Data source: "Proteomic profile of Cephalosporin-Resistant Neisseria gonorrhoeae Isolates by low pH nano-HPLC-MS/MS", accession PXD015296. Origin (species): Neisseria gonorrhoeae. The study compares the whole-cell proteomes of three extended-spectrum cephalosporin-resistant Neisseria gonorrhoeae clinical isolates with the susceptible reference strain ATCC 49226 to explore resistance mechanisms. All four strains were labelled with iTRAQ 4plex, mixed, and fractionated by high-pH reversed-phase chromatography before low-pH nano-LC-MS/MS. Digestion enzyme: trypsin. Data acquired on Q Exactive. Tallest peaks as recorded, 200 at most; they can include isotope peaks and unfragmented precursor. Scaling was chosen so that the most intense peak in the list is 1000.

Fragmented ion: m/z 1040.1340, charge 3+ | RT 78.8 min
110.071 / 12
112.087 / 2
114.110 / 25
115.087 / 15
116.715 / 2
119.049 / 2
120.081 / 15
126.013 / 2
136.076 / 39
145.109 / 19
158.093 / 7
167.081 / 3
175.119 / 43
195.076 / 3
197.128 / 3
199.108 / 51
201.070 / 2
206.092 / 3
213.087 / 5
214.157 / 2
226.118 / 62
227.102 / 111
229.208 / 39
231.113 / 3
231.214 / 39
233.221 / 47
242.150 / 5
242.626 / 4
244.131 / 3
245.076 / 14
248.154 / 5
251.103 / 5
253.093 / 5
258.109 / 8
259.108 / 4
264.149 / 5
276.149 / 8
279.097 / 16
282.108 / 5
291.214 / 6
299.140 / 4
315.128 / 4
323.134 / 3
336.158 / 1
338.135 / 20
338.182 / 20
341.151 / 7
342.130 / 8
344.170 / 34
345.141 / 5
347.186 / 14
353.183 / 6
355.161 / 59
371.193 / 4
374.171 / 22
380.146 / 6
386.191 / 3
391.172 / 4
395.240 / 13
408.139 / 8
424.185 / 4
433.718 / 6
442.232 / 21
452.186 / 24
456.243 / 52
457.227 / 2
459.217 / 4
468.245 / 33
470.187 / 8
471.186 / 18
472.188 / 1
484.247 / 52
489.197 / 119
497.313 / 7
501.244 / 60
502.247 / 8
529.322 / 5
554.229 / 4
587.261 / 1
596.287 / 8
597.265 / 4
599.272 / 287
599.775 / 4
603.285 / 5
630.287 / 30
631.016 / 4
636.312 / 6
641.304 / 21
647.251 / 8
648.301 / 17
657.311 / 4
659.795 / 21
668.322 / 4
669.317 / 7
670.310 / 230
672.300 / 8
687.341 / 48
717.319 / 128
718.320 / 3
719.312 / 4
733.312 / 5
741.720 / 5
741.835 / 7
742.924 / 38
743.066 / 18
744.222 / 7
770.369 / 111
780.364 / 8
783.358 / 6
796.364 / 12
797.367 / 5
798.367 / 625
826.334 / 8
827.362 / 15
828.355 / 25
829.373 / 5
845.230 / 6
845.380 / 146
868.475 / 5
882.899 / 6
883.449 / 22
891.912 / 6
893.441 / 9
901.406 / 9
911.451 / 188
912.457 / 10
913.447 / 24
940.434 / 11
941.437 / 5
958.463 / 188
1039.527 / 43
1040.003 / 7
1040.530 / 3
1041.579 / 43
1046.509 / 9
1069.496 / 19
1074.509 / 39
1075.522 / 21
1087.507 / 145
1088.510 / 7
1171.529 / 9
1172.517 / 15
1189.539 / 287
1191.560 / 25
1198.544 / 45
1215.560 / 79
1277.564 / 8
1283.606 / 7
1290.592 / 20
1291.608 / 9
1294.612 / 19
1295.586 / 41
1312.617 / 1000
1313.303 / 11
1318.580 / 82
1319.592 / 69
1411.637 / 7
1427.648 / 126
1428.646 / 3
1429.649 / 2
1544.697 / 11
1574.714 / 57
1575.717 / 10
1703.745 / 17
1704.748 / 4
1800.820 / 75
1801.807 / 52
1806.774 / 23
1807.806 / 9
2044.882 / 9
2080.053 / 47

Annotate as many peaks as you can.
- y1, 175.119
- y2, 338.182
- y3, 501.244
- y4, 630.287
- y5, 717.319
- y6, 845.380
- y7, 958.463
- y8, 1087.507
- y9, 1215.560
- y10, 1312.617
- y11, 1427.648
- y12, 1574.714
- y13, 1703.745
- y14, 1800.820
- y16, 2044.882
- b1, 276.149
- b2, 347.186
- b3, 484.247
- b3++, 242.626
- b4, 599.272
- b5, 670.310
- b6, 798.367
- b7, 911.451
- b8, 1074.509
- b9, 1189.539
- b10, 1318.580
- b10++, 659.795
- b12, 1544.697
- b14, 1806.774
- y1-NH3, 158.093
- y6-H2O, 827.362
- y6-NH3, 828.355
- y8-H2O, 1069.496
- y9-NH3, 1198.544
- y10-H2O, 1294.612
- y10-NH3, 1295.586
- y10-NH3++, 648.301
- y14-H2O++, 891.912
- b6-H2O, 780.364
- b6-NH3++, 391.172
- b7-H2O, 893.441
- b9-H2O, 1171.529
- b9-NH3, 1172.517
- a1, 248.154
- a6, 770.369
- a10, 1290.592
- int. EP-CO, 199.108
- int. DP, 213.087
- int. QI-CO, 214.157
- int. PQ, 226.118
- int. EP, 227.102
- int. QI, 242.150
- int. DE, 245.076
- int. YD-CO, 251.103
- int. HD, 253.093
- int. QE, 258.109
- int. YD, 279.097
- int. DAQ, 315.128
- int. DEP, 342.130
- int. QSE, 345.141
- int. QEL-H2O, 353.183
- int. PQE, 355.161
- int. QEL, 371.193
- int. PEF, 374.171
- int. SEY, 380.146
- int. YDE, 408.139
- int. HDAQ, 452.186
- int. PQEL, 468.245
- int. DPQE, 470.187
- int. PEFD, 489.197
- immonium H, 110.071
- immonium R-NH3, 112.087
- immonium F, 120.081
- immonium Y, 136.076
- tag ion, 145.109
- tag reporter, 114.110
- y3 M+1, 502.247
- y5 M+1, 718.320
- b7 M+1, 912.457
- b8 M+1, 1075.522
- y8 M+1, 1088.510
- b10 M+1, 1319.592
- y11 M+1, 1428.646
- y11 M+2, 1429.649
- y12 M+1, 1575.717
- y13 M+1, 1704.748

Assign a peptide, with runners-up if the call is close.
(itraq4)-MAHDAQIYDEPEFDPQELQSEYYR [99%]

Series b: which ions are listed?
b1, b2, b3, b4, b5, b6, b7, b8, b9, b10, b12 and b14.

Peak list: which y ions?
y1, y2, y3, y4, y5, y6, y7, y8, y9, y10, y11, y12, y13, y14 and y16.

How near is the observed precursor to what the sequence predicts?
+0.6 ppm, based on a calculated m/z of 1040.1334.